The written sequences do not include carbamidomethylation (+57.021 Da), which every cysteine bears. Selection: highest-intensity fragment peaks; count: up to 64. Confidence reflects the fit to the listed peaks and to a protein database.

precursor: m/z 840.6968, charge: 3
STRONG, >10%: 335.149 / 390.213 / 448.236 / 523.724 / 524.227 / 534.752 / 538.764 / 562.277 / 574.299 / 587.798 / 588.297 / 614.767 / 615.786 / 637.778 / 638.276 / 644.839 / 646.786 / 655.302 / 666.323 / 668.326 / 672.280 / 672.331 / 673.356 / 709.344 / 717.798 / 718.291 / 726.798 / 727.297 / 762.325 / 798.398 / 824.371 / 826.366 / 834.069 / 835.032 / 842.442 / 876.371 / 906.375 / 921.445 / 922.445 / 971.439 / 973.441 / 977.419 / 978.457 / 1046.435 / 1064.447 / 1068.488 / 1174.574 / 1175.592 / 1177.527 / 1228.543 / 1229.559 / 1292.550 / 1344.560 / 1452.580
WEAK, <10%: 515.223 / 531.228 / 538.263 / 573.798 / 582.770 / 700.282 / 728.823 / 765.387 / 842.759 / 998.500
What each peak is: 1228.54 (y10), 614.77 (y10^2+), 672.28 (y11^2+), 728.82 (y12^2+), 977.42 (b8), 1064.45 (b9), 1177.53 (b10), 1292.55 (b11), 1046.44 (b9-18), 835.03 (precursor-17^3+)
Plausible peptides: {"LQWSSEDMSLDYDTGSLCWAR": 0.40, "IQWSSEDMSLDYDTGSLCWAR": 0.20}
Observed mass: 2519.069 Da

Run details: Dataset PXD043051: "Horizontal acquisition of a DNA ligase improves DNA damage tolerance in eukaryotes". Origin (species): Adineta vaga. Recorded for this sample: material: whole animal soluble protein extract. Enzyme used for proteolysis: trypsin. Acquisition was done on timsTOF Pro.